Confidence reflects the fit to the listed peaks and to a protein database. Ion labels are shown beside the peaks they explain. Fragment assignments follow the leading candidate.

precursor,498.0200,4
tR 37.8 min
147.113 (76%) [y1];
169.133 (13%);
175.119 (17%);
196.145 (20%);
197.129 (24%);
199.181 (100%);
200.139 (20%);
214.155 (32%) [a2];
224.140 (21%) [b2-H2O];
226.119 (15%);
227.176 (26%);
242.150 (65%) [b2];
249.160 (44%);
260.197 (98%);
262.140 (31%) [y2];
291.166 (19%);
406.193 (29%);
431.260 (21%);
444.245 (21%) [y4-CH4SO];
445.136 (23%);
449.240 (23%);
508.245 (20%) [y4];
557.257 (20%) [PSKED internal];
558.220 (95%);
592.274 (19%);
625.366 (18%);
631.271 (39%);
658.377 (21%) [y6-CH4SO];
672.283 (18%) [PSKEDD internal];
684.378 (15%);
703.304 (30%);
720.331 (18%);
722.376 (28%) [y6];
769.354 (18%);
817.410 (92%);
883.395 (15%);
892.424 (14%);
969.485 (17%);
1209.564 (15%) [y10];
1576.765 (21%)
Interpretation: IQIIPSKEDDKTIM[Oxidation]VDK
Probability: 90%
Modified residues: oxidation on M14 | Elemental formula: C86H149N21O30S | Calculated monoisotopic mass: 1988.0500 Da | Precursor error: +0.5 ppm | Explained intensity: 29% | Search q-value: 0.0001 | Precursor neutral mass: 1988.051 Da

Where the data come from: This one is from Schistosoma mansoni. Conditions of this sample: material: esophageal fragment; time: adult, 45 days after mouse infection. Cleaved with trypsin.